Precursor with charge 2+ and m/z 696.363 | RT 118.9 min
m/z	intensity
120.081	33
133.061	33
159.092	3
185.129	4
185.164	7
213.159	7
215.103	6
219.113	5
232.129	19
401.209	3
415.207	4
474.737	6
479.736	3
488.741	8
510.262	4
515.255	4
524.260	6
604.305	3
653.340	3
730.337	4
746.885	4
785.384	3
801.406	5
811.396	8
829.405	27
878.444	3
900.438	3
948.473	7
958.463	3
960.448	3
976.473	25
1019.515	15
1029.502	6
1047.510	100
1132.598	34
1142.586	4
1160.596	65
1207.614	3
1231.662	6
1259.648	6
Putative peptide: ELDRDTVFALVN
Certainty: high, 99%
Modifications: none
Elemental formula: C61H98N16O21
Theoretical neutral mass: 1390.7092 Da
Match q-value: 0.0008
Cleavage: one end was not made by the enzyme
Fragment matches:
1047.510 b9
1160.596 b10
1132.598 a10
133.061 y1
120.081 imm F
829.405 b7
976.473 b8
232.129 y2
1019.515 a9
488.741 b8++
811.396 b7-H2O
948.473 a8
213.159 int(LV)
185.164 int(LV-CO)
215.103 y2-NH3
524.260 b9++
1029.502 b9-H2O
219.113 int(FA)
801.406 a7
730.337 b6
185.129 int(AL)
415.207 b7++
1142.586 b10-H2O
515.255 b9-H2O++
479.736 b8-H2O++
958.463 b8-H2O

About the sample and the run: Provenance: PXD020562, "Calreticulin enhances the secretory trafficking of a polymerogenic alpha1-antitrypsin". The sample originates from Homo sapiens. Experimental condition: strain: Huh7.5; material: hepatoma cells; treatment: transfected with eYFP-ATZ; extract: GFP-Trap pull-down of eYFP-ATZ. Proteolytic enzyme: trypsin. Dissociation method: HCD.